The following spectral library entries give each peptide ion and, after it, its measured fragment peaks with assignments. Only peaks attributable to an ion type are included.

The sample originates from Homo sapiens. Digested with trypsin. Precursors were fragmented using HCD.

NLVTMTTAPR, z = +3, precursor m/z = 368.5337
86.097 80 imm(L/I)
87.056 16 a1
104.053 58 imm(M)
136.589 11 y2++
173.128 11 VT-CO internal
175.119 65 y1
183.113 18 VT-H2O internal
200.140 75 a2
201.124 19 VT internal
228.135 20 b2
255.146 58 y2-NH3
272.171 88 y2
343.209 38 y3
428.249 15 b4
444.255 100 y4
545.302 35 y5
676.347 10 y6
Estimated confidence: secure, 99%

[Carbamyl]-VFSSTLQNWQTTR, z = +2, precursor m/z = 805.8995
235.107 7 FS internal
276.165 14 y2
290.149 46 b2
359.169 17 b3-H2O
377.179 24 b3
377.215 28 y3
446.203 14 b4-H2O
505.271 30 y4
547.249 21 b5-H2O
660.330 13 b6-H2O
691.350 32 y5
916.426 14 y7-NH3
933.450 100 y7
1046.534 48 y8
1147.583 40 y9
1234.614 35 y10
1321.647 31 y11
1468.720 13 y12
Estimated confidence: secure, 99%

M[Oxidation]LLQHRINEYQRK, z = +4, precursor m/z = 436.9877
101.071 11 imm(Q)
129.102 21 y1-H2O
130.086 11 y1-NH3
136.075 26 imm(Y)
147.113 18 y1
233.132 18 a2
297.672 12 y4++
415.224 13 y9+++
420.987 100 prec-CH4SO++++
421.238 75 prec-CH4SO++++ 13C
431.270 24 y3
457.908 21 y10+++
495.607 45 y11+++
533.302 14 y12+++
622.336 40 y9++
686.364 29 y10++
Estimated confidence: secure, 99%